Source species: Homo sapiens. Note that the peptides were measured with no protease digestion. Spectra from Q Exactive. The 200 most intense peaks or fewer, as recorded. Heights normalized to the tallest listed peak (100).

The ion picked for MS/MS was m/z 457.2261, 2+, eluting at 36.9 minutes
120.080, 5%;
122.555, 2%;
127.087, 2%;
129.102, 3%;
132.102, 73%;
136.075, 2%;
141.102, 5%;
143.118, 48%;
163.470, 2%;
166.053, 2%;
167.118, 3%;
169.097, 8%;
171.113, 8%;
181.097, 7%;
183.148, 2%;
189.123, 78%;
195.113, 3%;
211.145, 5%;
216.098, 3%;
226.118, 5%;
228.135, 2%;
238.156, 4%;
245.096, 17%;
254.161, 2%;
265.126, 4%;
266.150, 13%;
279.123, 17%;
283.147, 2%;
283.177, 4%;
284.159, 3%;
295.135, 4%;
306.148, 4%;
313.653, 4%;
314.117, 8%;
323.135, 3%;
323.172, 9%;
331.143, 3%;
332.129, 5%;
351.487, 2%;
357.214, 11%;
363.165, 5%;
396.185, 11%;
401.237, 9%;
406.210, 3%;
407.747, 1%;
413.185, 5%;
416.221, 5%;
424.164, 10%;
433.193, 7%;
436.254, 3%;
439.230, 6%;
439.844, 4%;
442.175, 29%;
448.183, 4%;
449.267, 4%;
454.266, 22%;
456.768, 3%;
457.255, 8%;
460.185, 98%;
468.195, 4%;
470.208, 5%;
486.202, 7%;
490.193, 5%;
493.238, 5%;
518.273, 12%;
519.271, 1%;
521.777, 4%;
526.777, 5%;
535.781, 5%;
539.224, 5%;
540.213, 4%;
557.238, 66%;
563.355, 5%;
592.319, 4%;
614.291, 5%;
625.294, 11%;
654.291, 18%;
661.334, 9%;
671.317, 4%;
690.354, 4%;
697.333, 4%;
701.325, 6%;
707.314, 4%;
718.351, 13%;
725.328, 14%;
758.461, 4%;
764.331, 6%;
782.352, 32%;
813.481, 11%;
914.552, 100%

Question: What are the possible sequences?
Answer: M[Oxidation]PSQPPAGL
Probability correct: 98%
Next best: none close

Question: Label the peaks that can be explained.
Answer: {"460.185": "b4", "189.123": "y2", "132.102": "y1", "557.238": "b5", "782.352": "b8", "442.175": "b4-H2O", "454.266": "y5", "654.291": "b6", "245.096": "b2", "725.328": "b7", "266.150": "PPA internal", "718.351": "b8-CH4SO", "396.185": "b4-CH4SO", "357.214": "y4", "661.334": "b7-CH4SO", "323.172": "QPP internal", "314.117": "b3-H2O", "171.113": "y2-H2O", "169.097": "PA internal", "181.097": "b2-CH4SO", "493.238": "b5-CH4SO", "539.224": "b5-H2O", "141.102": "PA-CO internal", "226.118": "QP internal", "332.129": "b3", "707.314": "b7-H2O", "540.213": "b5-NH3", "697.333": "a7", "195.113": "PP internal", "167.118": "PP-CO internal", "216.098": "SQ internal"}

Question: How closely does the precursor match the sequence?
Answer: Against the calculated m/z of 457.2260, the error is +0.2 ppm.